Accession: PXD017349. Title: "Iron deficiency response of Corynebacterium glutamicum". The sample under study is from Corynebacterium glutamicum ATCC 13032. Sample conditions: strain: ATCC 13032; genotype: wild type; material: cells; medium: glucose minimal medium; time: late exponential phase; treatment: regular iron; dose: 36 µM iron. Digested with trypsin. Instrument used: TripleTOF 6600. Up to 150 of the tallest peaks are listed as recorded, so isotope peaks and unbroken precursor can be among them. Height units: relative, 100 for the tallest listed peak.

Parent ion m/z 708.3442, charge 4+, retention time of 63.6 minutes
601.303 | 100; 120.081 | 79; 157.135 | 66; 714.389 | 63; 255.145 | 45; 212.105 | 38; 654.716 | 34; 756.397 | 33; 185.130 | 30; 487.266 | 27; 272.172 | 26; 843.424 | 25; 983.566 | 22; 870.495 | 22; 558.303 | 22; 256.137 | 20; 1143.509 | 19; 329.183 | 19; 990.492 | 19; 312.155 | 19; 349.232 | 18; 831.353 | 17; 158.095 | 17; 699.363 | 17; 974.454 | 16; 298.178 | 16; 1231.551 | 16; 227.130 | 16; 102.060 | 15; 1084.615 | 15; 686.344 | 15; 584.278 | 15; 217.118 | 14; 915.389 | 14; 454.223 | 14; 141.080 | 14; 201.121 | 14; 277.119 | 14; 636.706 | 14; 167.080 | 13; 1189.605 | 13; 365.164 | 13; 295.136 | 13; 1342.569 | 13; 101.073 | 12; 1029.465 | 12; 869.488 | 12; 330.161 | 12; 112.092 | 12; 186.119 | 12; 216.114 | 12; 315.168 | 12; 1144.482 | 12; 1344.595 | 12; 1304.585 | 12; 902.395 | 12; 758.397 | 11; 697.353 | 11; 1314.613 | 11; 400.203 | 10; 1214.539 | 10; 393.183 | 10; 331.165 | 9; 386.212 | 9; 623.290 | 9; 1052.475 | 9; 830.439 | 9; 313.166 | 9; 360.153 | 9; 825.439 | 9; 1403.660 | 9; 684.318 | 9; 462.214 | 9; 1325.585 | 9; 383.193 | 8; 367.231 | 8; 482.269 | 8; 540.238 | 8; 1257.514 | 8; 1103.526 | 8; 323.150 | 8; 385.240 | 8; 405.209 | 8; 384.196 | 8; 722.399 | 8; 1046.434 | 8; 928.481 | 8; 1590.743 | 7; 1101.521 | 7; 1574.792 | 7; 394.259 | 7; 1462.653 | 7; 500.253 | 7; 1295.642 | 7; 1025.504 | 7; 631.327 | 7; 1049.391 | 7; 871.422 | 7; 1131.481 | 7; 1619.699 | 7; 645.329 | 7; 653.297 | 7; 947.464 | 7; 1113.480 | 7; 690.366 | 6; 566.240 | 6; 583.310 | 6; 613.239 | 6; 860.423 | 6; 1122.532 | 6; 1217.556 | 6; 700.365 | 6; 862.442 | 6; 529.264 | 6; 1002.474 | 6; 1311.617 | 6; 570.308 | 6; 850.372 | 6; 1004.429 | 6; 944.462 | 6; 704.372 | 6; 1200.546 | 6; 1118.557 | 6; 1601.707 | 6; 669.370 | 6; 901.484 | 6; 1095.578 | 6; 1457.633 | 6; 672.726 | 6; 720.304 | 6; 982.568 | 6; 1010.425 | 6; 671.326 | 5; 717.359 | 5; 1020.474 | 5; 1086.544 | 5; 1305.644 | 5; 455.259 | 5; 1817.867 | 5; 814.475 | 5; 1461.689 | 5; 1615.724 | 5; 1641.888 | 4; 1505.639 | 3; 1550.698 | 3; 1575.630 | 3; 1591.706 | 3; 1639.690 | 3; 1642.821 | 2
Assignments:
m/z 272.172: y2 +PR
m/z 487.266: y4 +SQ
m/z 601.303: y5 +N
m/z 714.389: y6 +L
m/z 843.424: y7 +E
m/z 990.492: y8 +F
m/z 1118.557: y9 +Q
m/z 1189.605: y10 +A
m/z 1817.867: y15
m/z 185.130: b2 +AI
m/z 385.240: b4 +IS
m/z 158.095: y1-NH3
m/z 255.145: y2-NH3
m/z 584.278: y5-NH3
m/z 697.353: y6-NH3
m/z 1101.521: y9-NH3
m/z 1052.475: y18-NH3(2+)
m/z 1214.539: y21-H2O(2+)
m/z 1314.613: y23-H2O(2+)
m/z 367.231: b4-H2O
m/z 482.269: b5-NH3
m/z 157.135: a2
m/z 315.168: internal-ISN
m/z 120.081: immonium F
Peptide: AIISNPNTSDEDRLDAQFELNSQPR
Estimated probability: 0.90
Mass error: -1.8 ppm; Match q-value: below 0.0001; Protein's organism: Corynebacterium glutamicum; Precursor neutral mass: 2829.348 Da; Order not shown by the fragments: A1-I2, I3-S4, N5-D10, E11-D15, S22-Q23, P24-R25